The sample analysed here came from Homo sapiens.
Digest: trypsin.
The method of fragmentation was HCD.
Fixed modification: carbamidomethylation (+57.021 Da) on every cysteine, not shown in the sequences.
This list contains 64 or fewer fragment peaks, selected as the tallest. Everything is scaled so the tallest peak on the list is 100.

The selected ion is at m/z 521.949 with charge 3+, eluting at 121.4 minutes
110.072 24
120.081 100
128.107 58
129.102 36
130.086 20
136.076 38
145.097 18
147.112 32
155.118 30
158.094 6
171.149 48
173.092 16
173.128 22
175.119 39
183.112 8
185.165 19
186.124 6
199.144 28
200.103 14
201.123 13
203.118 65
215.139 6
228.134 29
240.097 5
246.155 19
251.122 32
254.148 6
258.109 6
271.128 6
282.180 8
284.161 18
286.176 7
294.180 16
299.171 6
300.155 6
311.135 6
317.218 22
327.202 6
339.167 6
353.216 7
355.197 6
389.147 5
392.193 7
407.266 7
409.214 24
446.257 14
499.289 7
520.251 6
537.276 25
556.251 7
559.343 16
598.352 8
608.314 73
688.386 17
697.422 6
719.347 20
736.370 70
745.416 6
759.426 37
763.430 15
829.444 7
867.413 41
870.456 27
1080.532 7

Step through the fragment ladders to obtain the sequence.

Taking the precursor at m/z 521.949 with its charge of 3+, we get a neutral mass of 1562.825 Da.

y series from the C-terminal end, starting value H2O + H+ (19.018):
y1 175.119: +156.101 = R
y2 246.155: +71.036 = A
y3 409.214: +163.059 = Y
y4 537.276: +128.062 = Q
y5 608.314: +71.038 = A
y6 736.370: +128.056 = Q
y7 867.413: +131.043 = M
y9 1080.532: +213.119 = maybe G + R, or N + V; order not shown
What is left from the last y ion to MH+: 483.30 = a gap that this step does not resolve

With a proton (1.007) as the starting point, the b ladder from the N-terminus reads:
b2 199.144: +198.137 = a mass that would fit V + V
b? 598.352: +399.208 = a gap that this step does not resolve
b? 697.422: +99.070 = V

The complement of y 1080.532 lies 285.16 from b 199.144: maybe V + W; order not shown
The complement of y 1080.532 lies 114.04 from b 598.352: N

Partial sequence: <198.137><285.16>NVMQAQYAR.

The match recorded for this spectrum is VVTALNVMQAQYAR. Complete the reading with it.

The gap of 198.137 is VV, calculated 198.137.
The gap of 285.16 is TAL, calculated 285.169.
Peptide mass: 1562.824 Da (calculated).

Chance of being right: 99%
Ion assignments:
imm Y 136.076
y1-NH3 158.094
a2 171.149
y1 175.119
b2 199.144
y2 246.155
b3-H2O 282.180
TAL internal 286.176
ALN internal 299.171
LNV internal 327.202
b4-H2O 353.216
y3-NH3 392.193
y3 409.214
y4-NH3 520.251
y4 537.276
b6 598.352
y5 608.314
b7 697.422
y6-NH3 719.347
y6 736.370
y7 867.413
y9 1080.532